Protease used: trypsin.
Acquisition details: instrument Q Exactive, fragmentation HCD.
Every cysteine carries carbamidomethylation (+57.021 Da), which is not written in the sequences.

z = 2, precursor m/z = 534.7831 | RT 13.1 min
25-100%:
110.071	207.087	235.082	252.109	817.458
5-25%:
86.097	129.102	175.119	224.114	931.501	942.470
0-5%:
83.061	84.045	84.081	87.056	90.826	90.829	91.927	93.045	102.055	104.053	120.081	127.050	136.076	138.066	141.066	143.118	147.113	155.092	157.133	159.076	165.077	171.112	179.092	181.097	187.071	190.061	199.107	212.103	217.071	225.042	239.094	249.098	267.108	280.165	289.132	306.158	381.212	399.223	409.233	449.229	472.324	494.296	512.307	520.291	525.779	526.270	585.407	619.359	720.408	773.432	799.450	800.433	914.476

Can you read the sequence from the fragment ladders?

From precursor m/z 534.7831 and charge 2+, the neutral mass comes to 1067.552 Da.

Reading from the C-terminal end, the y series starts at water plus a proton (19.018):
y1 175.119: +156.101 = R
y2 306.158: +131.039 = M
y4 520.291: +214.133 = a gap, perhaps L/I + T
y5 619.359: +99.068 = V
y6 720.408: +101.049 = T
y7 817.458: +97.050 = P
y8 931.501: +114.043 = N
What remains between the final y ion and the whole peptide (MH+)? 137.06 = H

So far the sequence reads HNPTV[214.133]MR, with masses in place of the unread parts.

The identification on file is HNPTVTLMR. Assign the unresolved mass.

214.133 Da is TL, whose residues add up to 214.132.
The whole peptide comes to 1067.555 Da, against 1067.552 measured.

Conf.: near certain, 99%
Assignments:
m/z 86.097: Imm-L/I
m/z 87.056: Imm-N
m/z 104.053: Imm-M
m/z 110.071: Imm-H
m/z 171.112: int PT-CO
m/z 175.119: y_1
m/z 181.097: int PT-H2O
m/z 199.107: int PT
m/z 212.103: int NP
m/z 224.114: a_2
m/z 235.082: b_2-NH3
m/z 252.109: b_2
m/z 289.132: y_2-NH3
m/z 306.158: y_2
m/z 399.223: int PTVT
m/z 409.233: y_7²⁺
m/z 512.307: int PTVTL
m/z 520.291: y_4
m/z 525.779: precursor-H2O²⁺
m/z 526.270: precursor-NH3²⁺
m/z 619.359: y_5
m/z 720.408: y_6
m/z 799.450: y_7-H2O
m/z 800.433: y_7-NH3
m/z 817.458: y_7
m/z 914.476: y_8-NH3
m/z 931.501: y_8